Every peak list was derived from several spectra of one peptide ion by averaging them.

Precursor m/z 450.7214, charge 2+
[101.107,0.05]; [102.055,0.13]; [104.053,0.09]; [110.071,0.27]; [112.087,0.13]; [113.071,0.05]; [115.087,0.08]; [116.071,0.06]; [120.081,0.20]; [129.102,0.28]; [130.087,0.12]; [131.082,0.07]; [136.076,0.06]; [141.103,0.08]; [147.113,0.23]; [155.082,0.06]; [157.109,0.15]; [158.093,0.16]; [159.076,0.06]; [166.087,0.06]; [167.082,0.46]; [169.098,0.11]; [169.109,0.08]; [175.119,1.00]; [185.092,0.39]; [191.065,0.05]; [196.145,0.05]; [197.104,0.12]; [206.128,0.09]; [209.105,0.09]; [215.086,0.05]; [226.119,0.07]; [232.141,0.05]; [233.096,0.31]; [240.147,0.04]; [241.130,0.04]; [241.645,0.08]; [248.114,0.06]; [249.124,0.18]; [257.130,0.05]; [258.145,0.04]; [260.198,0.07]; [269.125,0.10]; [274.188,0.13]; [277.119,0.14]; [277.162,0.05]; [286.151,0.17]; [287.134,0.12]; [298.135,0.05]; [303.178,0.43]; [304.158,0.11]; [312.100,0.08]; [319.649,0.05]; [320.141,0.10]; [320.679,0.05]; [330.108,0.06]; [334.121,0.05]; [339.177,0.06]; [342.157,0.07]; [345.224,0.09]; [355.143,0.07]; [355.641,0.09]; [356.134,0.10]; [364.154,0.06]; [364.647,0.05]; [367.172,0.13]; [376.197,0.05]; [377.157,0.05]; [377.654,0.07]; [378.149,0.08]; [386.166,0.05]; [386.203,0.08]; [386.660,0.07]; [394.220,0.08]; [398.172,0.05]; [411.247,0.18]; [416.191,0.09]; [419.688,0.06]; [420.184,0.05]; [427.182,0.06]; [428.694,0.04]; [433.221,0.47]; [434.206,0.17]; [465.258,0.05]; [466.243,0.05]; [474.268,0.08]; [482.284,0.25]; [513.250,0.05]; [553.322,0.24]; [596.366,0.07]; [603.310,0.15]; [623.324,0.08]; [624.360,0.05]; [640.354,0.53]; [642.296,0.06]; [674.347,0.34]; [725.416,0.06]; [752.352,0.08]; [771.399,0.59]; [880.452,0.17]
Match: EMSAAHVR
Match probability: 0.99
Modified residues: none
Chemical formula: C36H61N13O12S
Theoretical neutral mass: 899.4283 Da
Matched intensity: 37%
Bonds covered: 7 of 7
Protein match: Isocitrate dehydrogenase kinase/phosphatase (aceK, P11071)
Residues: 347-354
Labelled peaks: a1 at 102.06; immonium M at 104.05; immonium H at 110.07; immonium R-NH3 at 112.09; y1-H2O at 157.11; y1-NH3 at 158.09; y1 at 175.12; a2 at 233.10; y4 2+ at 241.65; y2 at 274.19; y5 2+ at 277.16; y6 2+ at 320.68; SAAH internal at 367.17; y7 2+ at 386.20; y3-NH3 at 394.22; y3 at 411.25; y4-NH3 at 465.26; y4 at 482.28; y5 at 553.32; y6-NH3 at 623.32; y6 at 640.35; y7 at 771.40

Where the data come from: Origin (species): Escherichia coli. Fragmentation was carried out by HCD.